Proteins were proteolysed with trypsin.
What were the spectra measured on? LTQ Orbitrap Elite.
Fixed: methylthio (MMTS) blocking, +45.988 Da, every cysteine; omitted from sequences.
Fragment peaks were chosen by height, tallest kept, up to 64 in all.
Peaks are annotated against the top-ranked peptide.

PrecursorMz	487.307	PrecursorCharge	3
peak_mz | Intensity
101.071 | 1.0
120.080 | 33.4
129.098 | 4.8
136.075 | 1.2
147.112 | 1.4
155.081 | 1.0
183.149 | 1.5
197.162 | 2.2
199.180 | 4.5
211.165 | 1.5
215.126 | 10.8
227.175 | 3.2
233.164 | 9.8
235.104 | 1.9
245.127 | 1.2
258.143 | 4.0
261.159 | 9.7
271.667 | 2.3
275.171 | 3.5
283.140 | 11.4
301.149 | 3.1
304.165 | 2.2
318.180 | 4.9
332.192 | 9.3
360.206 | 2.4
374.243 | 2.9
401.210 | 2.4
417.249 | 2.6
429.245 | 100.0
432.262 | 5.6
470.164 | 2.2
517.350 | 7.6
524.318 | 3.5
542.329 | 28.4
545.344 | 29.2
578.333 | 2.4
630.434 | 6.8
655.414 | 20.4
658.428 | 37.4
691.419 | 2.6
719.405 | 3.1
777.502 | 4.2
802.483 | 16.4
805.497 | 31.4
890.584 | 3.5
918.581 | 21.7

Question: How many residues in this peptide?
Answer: A total of 13 residues.

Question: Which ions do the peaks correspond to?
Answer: y1 147.112; y2 275.171; y3 332.192; y4 429.245; y4^2 215.126; y5 542.329; y5^2 271.667; y6 655.414; y7 802.483; b4 432.262; b5 545.344; b6 658.428; b7 805.497; b8 918.581; y2-NH3 258.143; a5 517.350; a6 630.434; a7 777.502; a8 890.584; int PG 155.081; int LL-CO 199.180; int LL 227.175; int FL-CO 233.164; int FL 261.159; int PGQ 283.140; int VGF 304.165; int GFL 318.180; int FLL 374.243; int VGFL 417.249; immonium Q 101.071; immonium F 120.080

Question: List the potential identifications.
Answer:
  KVGFLLFLLPGQK (confidence 0.99)

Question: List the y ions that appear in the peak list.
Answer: y1, y2, y3, y4, y5, y6 and y7.